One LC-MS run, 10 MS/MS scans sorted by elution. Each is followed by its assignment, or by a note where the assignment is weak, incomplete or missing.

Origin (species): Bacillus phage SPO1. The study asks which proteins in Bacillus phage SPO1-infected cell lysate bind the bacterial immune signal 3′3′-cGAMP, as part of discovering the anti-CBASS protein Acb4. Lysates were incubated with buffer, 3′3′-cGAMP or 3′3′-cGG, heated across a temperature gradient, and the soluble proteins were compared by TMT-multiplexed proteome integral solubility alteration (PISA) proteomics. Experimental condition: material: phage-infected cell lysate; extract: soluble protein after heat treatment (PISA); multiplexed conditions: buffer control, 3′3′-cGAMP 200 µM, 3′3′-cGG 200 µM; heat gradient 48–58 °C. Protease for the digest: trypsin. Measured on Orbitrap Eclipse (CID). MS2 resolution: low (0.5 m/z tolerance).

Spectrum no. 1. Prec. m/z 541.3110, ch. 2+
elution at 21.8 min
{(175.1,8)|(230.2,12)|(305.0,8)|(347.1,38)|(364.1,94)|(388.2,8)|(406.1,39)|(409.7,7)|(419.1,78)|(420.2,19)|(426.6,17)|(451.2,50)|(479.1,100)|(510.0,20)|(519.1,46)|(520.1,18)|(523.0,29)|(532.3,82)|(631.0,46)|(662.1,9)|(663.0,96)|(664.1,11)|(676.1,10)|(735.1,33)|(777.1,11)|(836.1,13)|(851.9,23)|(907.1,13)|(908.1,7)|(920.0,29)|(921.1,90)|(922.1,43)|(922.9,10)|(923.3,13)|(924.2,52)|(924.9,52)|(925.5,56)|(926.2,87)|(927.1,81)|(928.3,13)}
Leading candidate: (+304.21)-TISETAR (0.40)
Peak annotations: y1 (175.1), y3 (347.1), b1 (406.1), b2 (519.1), b2 13C (520.1), parent-H2O++ (532.3), y6 (676.1), b4 (735.1), b5 (836.1), b6 (907.1), b6 13C (908.1)

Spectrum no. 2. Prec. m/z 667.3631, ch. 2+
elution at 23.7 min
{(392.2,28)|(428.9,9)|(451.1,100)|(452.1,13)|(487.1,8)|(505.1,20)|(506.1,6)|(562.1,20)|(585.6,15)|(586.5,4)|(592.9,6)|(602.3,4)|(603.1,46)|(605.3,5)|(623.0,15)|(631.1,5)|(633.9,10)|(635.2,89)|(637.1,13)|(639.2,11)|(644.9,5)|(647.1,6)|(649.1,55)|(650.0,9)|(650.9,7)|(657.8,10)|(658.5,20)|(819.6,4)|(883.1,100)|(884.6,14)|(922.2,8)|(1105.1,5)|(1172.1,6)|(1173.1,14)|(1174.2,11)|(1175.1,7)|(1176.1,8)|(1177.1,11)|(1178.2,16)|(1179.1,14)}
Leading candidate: unidentified

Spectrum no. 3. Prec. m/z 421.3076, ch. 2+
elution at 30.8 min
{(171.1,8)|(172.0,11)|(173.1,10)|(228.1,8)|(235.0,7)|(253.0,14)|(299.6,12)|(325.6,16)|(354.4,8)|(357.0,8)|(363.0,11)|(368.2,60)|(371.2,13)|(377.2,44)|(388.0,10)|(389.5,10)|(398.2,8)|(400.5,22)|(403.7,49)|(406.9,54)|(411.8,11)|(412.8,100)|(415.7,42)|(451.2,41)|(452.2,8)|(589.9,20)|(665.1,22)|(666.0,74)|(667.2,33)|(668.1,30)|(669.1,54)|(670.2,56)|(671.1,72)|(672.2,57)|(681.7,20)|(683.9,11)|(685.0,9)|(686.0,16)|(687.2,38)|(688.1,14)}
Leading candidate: unidentified

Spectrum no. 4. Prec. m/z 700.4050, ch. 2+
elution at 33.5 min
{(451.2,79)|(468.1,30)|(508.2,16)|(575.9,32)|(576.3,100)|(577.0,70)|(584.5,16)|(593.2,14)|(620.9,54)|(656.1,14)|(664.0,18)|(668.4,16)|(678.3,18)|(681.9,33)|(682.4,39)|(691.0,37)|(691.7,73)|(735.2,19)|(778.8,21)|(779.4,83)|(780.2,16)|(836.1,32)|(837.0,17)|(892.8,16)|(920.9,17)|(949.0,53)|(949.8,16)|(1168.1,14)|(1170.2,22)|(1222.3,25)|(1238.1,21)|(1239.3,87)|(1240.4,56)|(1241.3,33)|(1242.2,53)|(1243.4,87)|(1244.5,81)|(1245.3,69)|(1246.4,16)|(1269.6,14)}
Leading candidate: (+304.21)-NSDNTIK(+304.21) (0.40)
Peak annotations: y1 (451.2), a3 (593.2), b3 (620.9), parent-H2O++ (691.0), b4 (735.2), y4 (779.4), y4 13C (780.2), b5 (836.1), b5 13C (837.0)

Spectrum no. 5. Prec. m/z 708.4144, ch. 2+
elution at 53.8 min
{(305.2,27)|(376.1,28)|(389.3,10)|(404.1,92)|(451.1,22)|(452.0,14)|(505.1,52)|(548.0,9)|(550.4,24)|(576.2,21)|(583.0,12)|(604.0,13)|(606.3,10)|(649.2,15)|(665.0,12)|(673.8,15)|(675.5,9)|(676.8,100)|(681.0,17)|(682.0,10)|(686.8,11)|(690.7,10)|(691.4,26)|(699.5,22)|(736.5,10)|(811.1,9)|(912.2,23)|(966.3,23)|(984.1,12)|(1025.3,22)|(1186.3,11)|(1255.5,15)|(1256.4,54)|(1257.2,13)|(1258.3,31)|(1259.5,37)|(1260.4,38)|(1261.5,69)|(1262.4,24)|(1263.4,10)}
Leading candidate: unidentified

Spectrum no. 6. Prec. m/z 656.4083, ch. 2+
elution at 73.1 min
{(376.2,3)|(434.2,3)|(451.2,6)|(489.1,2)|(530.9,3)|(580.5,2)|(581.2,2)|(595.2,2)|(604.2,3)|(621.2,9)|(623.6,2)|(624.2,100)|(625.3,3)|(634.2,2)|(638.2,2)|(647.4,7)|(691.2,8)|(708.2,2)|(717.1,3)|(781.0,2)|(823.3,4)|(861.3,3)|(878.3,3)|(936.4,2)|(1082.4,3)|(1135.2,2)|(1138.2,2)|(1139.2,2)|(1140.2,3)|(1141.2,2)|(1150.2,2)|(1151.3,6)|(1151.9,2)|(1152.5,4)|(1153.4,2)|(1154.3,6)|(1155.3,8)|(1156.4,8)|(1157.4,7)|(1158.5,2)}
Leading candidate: (+304.21)-EAVLSGK(+304.21) (0.30) / (+304.21)-AISDAVK(+304.21) (0.05)
The fragments do not clearly separate these candidates.
Peak annotations (first sequence): y1 (451.2), y3 (595.2), b3 (604.2), parent-H2O++ (647.4), y4-NH3 (691.2), y4 (708.2), b6 (861.3), y6 (878.3)

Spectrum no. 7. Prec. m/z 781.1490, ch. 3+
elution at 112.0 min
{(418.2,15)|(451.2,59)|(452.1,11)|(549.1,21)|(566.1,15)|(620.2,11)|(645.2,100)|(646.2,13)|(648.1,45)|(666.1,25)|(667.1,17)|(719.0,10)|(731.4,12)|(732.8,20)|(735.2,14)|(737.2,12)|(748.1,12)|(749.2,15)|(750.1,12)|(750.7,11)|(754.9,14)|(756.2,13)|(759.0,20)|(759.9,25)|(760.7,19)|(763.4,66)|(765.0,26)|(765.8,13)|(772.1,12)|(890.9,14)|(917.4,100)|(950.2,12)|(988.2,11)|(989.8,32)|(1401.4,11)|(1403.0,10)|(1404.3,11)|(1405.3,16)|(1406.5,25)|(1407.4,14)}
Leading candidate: not identified

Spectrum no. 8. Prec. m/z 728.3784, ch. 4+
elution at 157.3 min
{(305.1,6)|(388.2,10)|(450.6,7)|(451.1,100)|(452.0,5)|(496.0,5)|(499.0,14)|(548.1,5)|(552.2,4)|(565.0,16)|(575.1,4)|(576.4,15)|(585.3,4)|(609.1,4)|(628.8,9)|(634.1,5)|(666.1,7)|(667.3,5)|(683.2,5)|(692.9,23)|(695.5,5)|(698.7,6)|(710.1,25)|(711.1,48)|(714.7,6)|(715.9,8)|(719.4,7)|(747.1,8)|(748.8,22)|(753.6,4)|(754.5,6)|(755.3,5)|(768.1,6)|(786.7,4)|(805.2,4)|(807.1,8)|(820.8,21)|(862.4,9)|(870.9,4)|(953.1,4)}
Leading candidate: (+304.21)-DTLIEM(+15.99)EQDLQSSISYAGGTK(+304.21) (0.60)
Peak annotations: y3++ (305.1), y6++ (450.6), y1 (451.1), y1 13C (452.0), y2 (552.2), y3 (609.1), y10-H2O++ (628.8), b3 (634.1), y4 (666.1), y11-H2O++ (692.9), b4 (747.1), y13-NH3++ or y13-H2O++ (807.1), b12++ (862.4)

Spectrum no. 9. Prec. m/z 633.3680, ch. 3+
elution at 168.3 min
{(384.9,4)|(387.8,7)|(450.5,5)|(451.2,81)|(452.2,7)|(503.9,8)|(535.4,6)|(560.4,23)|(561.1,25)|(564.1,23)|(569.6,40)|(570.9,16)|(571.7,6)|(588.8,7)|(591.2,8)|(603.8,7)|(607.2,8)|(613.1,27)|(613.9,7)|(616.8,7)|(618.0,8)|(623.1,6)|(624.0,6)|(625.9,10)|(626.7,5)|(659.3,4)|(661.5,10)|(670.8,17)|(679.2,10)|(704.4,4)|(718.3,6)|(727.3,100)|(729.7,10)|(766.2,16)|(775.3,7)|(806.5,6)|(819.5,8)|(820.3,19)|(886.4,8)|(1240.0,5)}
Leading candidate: no peptide assigned

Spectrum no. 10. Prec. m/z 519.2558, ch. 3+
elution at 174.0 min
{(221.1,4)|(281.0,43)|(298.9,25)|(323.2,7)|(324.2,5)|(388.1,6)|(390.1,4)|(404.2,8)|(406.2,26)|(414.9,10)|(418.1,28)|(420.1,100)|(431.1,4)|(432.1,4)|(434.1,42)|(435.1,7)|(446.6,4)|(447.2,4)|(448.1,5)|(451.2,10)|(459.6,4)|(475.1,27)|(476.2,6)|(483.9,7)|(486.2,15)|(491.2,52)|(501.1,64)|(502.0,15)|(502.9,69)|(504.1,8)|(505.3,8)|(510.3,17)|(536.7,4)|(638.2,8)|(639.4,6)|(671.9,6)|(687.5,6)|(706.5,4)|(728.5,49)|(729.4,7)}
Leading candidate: unknown